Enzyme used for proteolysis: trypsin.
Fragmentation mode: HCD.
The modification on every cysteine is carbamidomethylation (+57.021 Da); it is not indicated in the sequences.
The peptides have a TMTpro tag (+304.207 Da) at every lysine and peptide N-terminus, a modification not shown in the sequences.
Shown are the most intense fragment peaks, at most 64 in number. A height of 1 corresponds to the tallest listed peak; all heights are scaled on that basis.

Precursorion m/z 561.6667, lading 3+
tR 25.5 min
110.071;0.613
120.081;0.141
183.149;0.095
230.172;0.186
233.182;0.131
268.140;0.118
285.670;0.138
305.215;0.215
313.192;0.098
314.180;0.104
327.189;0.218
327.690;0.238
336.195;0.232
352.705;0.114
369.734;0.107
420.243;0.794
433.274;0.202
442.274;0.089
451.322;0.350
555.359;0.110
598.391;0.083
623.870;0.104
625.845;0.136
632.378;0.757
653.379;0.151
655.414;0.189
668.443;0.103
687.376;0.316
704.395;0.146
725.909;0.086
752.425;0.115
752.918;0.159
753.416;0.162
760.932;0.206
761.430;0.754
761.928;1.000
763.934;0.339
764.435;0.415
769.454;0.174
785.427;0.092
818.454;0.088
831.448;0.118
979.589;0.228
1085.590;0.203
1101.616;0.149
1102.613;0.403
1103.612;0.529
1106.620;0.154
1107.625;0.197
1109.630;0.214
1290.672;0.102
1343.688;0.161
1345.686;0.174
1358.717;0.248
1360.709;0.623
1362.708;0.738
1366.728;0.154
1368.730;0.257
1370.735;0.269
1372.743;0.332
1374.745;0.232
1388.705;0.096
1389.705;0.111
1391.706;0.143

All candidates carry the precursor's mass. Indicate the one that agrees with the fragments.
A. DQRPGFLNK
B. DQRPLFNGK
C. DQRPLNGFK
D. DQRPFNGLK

C
How many b and y ions match? 6 for A, 7 for B, 10 for C and 6 for D.

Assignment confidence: 99%
Annotation:
120.081 imm(F)
305.215 cleaved tag
352.705 b3^2
420.243 b1
451.322 y1
598.391 y2
623.870 y8-17^2
632.378 y8^2
655.414 y3
687.376 b3-17
704.395 b3
752.425 y4-17
769.454 y4
979.589 y6
1085.590 b7